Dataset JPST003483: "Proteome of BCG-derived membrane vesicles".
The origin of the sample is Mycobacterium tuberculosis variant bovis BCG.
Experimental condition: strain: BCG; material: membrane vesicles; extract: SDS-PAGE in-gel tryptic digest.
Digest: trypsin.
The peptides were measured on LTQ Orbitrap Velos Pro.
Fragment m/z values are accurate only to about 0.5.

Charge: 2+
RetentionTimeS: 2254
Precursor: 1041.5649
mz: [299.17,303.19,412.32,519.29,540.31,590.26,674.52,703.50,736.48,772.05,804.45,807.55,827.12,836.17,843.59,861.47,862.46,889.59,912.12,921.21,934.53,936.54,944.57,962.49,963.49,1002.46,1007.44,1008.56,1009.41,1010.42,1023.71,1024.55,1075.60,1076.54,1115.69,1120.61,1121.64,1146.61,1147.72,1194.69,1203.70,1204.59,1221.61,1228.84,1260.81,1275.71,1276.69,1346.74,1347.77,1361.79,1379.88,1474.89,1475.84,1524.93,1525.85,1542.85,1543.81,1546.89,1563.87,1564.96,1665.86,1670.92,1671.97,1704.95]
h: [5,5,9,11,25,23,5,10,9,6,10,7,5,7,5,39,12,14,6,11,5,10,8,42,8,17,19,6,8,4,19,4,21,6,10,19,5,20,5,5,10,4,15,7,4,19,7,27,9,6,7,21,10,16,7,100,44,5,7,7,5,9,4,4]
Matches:
* (+57.02)-LAGLQPVAEALTGTIATDQR - 70%
Peak assignments: 1542.85 -> y15; 1543.81 -> y15 iso1; 962.49 -> y9; 861.47 -> y8; 1346.74 -> y13; 540.31 -> b5; 590.26 -> y5; 1075.60 -> y10; 1474.89 -> b15-H2O; 1146.61 -> y11; 1007.44 -> b10; 1275.71 -> y12; 1120.61 -> b11; 1221.61 -> b12; 862.46 -> y8 iso1; 519.29 -> y4; 921.21 -> y18++; 936.54 -> b9; 703.50 -> y6; 1203.70 -> b12-H2O; 804.45 -> y7; 1670.92 -> y16; 412.32 -> b4; 1347.77 -> y13 iso1; 736.48 -> b7; 963.49 -> y9 iso1; 944.57 -> y9-H2O; 1563.87 -> b16; 1379.88 -> b14; 836.17 -> y16++; 1564.96 -> b16 iso1; 807.55 -> b8; 1276.69 -> y12 iso1; 912.12 -> y18-H2O++; 1361.79 -> b14-H2O; 772.05 -> y15++; 1076.54 -> y10 iso1; 1008.56 -> b10 iso1; 843.59 -> y8-H2O; 827.12 -> y16-H2O++; 1546.89 -> b16-NH3; 1147.72 -> y11 iso1; 303.19 -> y2; 299.17 -> b3; 1121.64 -> b11 iso1; 1260.81 -> b13-H2O; 1671.97 -> y16 iso1